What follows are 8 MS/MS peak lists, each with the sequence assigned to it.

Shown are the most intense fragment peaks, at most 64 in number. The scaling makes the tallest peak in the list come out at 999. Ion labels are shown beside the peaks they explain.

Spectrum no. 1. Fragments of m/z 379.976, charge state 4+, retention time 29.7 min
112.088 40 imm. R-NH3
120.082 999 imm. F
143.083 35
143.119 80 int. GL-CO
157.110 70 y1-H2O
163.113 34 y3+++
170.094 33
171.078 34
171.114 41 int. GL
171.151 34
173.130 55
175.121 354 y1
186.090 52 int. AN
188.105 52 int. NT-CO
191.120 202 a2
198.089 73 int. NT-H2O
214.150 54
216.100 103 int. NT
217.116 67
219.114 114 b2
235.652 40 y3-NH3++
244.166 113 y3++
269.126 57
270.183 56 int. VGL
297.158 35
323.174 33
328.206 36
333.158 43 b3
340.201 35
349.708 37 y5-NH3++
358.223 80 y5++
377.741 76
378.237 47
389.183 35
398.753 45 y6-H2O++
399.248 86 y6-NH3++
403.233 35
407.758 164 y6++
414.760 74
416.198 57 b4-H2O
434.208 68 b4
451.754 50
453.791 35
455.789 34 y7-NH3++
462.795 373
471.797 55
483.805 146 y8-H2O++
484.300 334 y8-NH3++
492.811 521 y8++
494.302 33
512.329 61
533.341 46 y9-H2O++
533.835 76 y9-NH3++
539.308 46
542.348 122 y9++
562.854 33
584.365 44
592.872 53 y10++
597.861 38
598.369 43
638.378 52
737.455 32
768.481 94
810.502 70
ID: FANTVGLVVERRR
Confidence: confident
Alternative assignments: none
Taxon: Homo sapiens
Measured neutral mass: 1515.875 Da

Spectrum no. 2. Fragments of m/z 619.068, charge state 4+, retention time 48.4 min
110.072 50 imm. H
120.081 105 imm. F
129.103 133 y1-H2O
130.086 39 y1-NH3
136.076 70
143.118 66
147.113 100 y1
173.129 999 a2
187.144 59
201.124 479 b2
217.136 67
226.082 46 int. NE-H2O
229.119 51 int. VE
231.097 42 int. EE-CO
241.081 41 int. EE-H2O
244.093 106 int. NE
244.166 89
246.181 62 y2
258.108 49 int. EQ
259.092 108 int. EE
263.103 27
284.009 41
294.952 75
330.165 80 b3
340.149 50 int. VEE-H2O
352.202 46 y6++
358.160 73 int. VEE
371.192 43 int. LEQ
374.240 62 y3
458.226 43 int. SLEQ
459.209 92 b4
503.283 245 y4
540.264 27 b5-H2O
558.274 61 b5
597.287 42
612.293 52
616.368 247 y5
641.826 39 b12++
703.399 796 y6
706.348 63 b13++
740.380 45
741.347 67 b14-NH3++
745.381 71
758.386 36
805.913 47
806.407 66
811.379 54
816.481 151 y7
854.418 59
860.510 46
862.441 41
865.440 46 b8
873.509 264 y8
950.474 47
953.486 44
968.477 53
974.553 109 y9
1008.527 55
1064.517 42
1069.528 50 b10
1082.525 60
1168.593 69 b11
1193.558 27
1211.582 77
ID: TVEEVLGHFGVNESTGLSLEQVK isolated at M+1
Confidence: probable
Alternative assignments: none
Taxon: Homo sapiens
Measured neutral mass: 2472.243 Da (M+1 peak)

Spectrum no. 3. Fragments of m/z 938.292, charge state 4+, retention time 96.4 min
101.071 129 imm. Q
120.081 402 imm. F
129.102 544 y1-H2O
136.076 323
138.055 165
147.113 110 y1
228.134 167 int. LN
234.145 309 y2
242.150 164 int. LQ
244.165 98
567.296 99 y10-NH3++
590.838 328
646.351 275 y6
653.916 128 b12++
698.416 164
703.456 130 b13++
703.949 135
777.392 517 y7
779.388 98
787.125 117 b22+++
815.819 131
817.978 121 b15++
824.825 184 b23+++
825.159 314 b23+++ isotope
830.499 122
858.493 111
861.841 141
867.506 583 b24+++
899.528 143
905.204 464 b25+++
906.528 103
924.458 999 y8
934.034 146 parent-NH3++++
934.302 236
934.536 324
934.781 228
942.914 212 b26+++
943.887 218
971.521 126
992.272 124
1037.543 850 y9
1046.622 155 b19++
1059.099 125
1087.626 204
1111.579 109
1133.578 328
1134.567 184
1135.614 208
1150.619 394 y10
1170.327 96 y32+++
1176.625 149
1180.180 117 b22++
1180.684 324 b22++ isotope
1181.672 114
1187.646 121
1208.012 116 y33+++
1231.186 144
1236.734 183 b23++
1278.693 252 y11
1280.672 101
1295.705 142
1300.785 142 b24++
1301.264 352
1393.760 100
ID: KLNILTRPSGILVNDTKLDGPILQILFMNNAISK
Confidence: probable
Alternative assignments: none
Taxon: Homo sapiens
Measured neutral mass: 3749.139 Da

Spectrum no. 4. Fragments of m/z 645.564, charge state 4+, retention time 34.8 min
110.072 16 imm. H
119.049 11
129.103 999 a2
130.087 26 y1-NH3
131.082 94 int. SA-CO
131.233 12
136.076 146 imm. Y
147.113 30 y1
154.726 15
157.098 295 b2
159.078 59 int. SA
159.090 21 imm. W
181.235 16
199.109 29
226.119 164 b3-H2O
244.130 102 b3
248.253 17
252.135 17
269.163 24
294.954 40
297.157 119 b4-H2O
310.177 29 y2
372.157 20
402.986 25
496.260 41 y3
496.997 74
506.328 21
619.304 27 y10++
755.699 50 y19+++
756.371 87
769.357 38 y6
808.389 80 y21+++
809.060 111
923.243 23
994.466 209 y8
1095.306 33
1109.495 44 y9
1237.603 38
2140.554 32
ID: GVSAYSGHYIAHVKDPQSGEWYK
Confidence: probable
Alternative assignments: none
Taxon: Homo sapiens
Measured neutral mass: 2578.227 Da

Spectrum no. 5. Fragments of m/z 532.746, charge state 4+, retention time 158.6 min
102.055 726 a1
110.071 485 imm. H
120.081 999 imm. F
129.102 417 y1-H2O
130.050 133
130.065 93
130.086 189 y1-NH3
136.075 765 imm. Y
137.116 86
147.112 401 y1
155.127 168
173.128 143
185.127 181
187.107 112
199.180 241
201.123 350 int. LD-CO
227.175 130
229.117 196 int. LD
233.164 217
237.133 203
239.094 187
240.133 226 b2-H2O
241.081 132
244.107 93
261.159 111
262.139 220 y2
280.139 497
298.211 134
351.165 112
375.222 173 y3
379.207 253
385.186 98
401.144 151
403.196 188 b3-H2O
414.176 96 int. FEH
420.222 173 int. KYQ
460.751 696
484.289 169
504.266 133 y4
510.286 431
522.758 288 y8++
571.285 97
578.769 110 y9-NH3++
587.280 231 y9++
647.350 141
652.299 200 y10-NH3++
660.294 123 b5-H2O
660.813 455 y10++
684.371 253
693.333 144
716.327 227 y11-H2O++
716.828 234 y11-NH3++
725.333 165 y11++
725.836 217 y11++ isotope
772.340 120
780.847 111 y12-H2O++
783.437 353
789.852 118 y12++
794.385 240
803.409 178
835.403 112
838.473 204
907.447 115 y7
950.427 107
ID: EKYQEEFEHFQQELDK isolated at M+1
Confidence: probable
Alternative assignments: none
Taxon: Homo sapiens
Measured neutral mass: 2126.955 Da (M+1 peak)

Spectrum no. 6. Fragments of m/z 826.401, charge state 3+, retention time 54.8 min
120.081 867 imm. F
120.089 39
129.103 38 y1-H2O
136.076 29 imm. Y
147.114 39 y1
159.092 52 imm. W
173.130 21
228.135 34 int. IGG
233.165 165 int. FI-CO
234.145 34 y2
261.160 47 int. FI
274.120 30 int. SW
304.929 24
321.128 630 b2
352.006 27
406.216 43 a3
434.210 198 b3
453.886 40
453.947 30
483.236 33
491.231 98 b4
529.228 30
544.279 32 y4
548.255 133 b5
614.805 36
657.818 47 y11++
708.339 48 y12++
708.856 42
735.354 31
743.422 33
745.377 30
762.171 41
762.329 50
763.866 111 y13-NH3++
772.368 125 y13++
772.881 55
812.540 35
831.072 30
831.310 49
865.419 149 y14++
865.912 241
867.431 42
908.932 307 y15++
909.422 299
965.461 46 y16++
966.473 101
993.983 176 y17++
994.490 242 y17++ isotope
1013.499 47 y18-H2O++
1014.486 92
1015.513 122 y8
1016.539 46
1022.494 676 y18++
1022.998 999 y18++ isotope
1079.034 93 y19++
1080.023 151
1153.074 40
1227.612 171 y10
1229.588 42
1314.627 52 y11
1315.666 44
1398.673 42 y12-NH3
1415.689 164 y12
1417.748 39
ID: [Acetyl]-MFIGGLSWQTSPDSLRDYFSK
Confidence: confident
Alternative assignments: none
Taxon: Homo sapiens
Measured neutral mass: 2476.181 Da

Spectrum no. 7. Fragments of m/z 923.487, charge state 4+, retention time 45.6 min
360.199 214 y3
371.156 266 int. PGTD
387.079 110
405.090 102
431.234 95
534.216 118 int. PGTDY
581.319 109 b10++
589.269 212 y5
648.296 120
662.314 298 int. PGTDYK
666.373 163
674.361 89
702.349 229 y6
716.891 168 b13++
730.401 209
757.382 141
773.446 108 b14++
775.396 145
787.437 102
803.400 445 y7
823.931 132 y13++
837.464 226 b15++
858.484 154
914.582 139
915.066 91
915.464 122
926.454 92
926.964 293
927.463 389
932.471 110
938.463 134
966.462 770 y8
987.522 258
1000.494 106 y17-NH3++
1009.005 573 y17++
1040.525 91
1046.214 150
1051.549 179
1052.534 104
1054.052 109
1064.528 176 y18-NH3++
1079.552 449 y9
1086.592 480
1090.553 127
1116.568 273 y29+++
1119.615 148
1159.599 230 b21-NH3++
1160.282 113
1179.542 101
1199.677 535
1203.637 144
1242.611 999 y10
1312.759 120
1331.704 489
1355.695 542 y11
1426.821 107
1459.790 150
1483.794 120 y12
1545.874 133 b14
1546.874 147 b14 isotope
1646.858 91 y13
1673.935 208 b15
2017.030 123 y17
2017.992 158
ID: TIKPDVRSYTITGLQPGTDYKIYLYTLNDNAR isolated at M+1
Confidence: probable
Alternative assignments: none
Taxon: Homo sapiens
Measured neutral mass: 3689.919 Da (M+1 peak)

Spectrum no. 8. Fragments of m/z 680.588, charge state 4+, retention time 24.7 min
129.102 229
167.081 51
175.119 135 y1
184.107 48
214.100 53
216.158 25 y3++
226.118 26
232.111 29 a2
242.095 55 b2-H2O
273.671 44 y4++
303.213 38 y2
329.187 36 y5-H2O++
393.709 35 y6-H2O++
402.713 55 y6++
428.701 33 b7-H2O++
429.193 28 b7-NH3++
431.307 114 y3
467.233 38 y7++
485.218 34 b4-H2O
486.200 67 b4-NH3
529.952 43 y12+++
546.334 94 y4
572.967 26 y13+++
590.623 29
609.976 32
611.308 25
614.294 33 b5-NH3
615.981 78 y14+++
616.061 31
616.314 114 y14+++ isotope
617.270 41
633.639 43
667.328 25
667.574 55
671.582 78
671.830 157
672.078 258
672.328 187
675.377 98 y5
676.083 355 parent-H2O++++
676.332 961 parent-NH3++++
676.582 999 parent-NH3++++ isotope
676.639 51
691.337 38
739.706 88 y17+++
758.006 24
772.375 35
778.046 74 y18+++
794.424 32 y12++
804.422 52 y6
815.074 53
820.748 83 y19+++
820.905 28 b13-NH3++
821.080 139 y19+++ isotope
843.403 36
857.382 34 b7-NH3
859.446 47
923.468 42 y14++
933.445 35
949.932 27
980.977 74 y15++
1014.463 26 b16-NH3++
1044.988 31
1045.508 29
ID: QMKDKQDEEQRLKEEEEDKKR
Confidence: confident
Alternative assignments: none
Taxon: Homo sapiens
Measured neutral mass: 2718.323 Da

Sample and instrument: Organism of origin: Homo sapiens. The digest was prepared with trypsin. Fragmentation technique: HCD.